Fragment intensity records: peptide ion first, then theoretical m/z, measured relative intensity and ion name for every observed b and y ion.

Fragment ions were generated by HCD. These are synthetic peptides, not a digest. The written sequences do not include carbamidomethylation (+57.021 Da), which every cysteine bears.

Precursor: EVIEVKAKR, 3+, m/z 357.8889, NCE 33
175.119 62.8 "y1"
187.629 0.8 "y3(2+)"
229.118 5.3 "b2"
251.677 31.7 "y4(2+)"
301.211 46.9 "y5(2+)"
303.214 21.8 "y2"
342.202 3.6 "b3"
365.732 30.9 "y6(2+)"
374.251 100.0 "y3"
422.274 39.3 "y7(2+)"
471.808 1.0 "y8(2+)"
502.346 84.1 "y4"
601.414 57.5 "y5"
730.457 33.3 "y6"
843.541 0.7 "y7"

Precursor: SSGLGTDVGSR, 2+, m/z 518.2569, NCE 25
175.071 11.1 "b2"
175.119 0.8 "y1"
232.093 22.5 "b3"
262.151 1.0 "y2"
319.172 10.0 "y3"
345.177 14.7 "b4"
346.172 1.8 "y7(2+)"
402.198 3.2 "b5"
402.714 3.3 "y8(2+)"
418.241 9.1 "y4"
431.225 9.5 "y9(2+)"
474.741 5.1 "y10(2+)"
503.246 1.0 "b6"
533.268 13.0 "y5"
618.273 0.9 "b7"
634.315 17.2 "y6"
691.337 100.0 "y7"
717.341 0.9 "b8"
804.421 10.0 "y8"
861.442 23.8 "y9"
948.474 0.7 "y10"

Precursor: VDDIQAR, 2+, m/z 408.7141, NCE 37
175.119 85.6 "y1"
215.103 25.7 "b2"
246.156 9.2 "y2"
330.130 9.8 "b3"
374.215 36.3 "y3"
487.299 97.6 "y4"
602.326 75.4 "y5"
717.353 100.0 "y6"

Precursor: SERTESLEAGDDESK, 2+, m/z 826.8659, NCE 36
147.113 42.5 "y1"
217.082 12.8 "b2"
234.145 100.0 "y2"
363.187 18.8 "y3"
373.183 12.5 "b3"
466.720 5.0 "b8(2+)"
474.231 3.5 "b4"
478.214 32.5 "y4"
593.241 8.7 "y5"
603.273 24.6 "b5"
650.263 18.5 "y6"
690.305 19.0 "b6"
718.829 4.6 "y13(2+)"
721.300 34.9 "y7"
803.389 32.1 "b7"
850.342 8.0 "y8"
932.432 94.8 "b8"
1003.469 31.5 "b9"
1050.459 9.0 "y10"
1060.491 17.5 "b10"
1175.517 49.6 "b11"
1290.544 94.0 "b12"
1419.587 27.2 "b13"
1506.619 4.5 "b14"

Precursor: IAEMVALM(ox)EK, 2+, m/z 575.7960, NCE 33
147.113 4.0 "y1"
185.128 100.0 "b2"
276.155 8.0 "y2"
304.160 0.5 "y5(2+)"
314.171 59.3 "b3"
353.694 4.3 "y6(2+)"
419.214 1.6 "y7(2+)"
423.191 37.3 "y3"
445.212 11.6 "b4"
536.275 36.6 "y4"
607.312 88.1 "y5"
615.317 3.3 "b6"
706.380 59.9 "y6"
837.421 44.0 "y7"
875.437 0.9 "b8"
966.463 52.5 "y8"
1037.501 40.0 "y9"

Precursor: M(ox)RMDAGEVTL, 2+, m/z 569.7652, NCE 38
132.102 22.3 "y1"
233.150 42.9 "y2"
304.144 1.5 "b2"
311.128 2.4 "b5(2+)"
339.639 1.7 "b6(2+)"
404.160 1.9 "b7(2+)"
550.211 13.9 "b4"
621.248 7.2 "b5"
678.270 20.7 "b6"
807.312 100.0 "b7"
906.381 13.0 "b8"
1007.428 1.6 "b9"

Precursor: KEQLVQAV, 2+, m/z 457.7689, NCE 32
118.086 89.6 "y1"
189.123 64.9 "y2"
250.147 2.8 "b4(2+)"
258.145 11.9 "b2"
299.682 13.1 "b5(2+)"
317.182 6.9 "y3"
363.711 4.0 "b6(2+)"
386.203 21.6 "b3"
399.229 3.8 "b7(2+)"
499.287 79.3 "b4"
598.356 100.0 "b5"
726.414 41.6 "b6"
797.452 19.0 "b7"

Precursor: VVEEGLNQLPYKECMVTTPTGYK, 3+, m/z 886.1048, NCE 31
147.113 21.8 "y1"
199.144 92.4 "b2"
310.176 12.4 "y2"
328.187 23.9 "b3"
367.198 16.1 "y3"
457.229 7.1 "b4"
468.245 10.9 "y4"
514.251 8.8 "b5"
565.298 100.0 "y5"
627.335 5.6 "b6"
666.346 29.2 "y6"
707.839 32.9 "y12(2+)"
767.393 61.1 "y7"
789.371 8.2 "y13(2+)"
837.897 91.5 "y14(2+)"
866.462 28.3 "y8"
869.436 10.0 "b8"
894.439 36.4 "y15(2+)"
958.468 10.2 "y16(2+)"
997.502 15.0 "y9"
1015.490 26.8 "y17(2+)"
1072.032 7.9 "y18(2+)"
1100.542 40.5 "y19(2+)"
1157.533 20.6 "y10"
1165.064 37.8 "y20(2+)"
1229.585 61.2 "y21(2+)"
1286.576 30.4 "y11"
1414.671 11.8 "y12"
1674.787 50.5 "y14"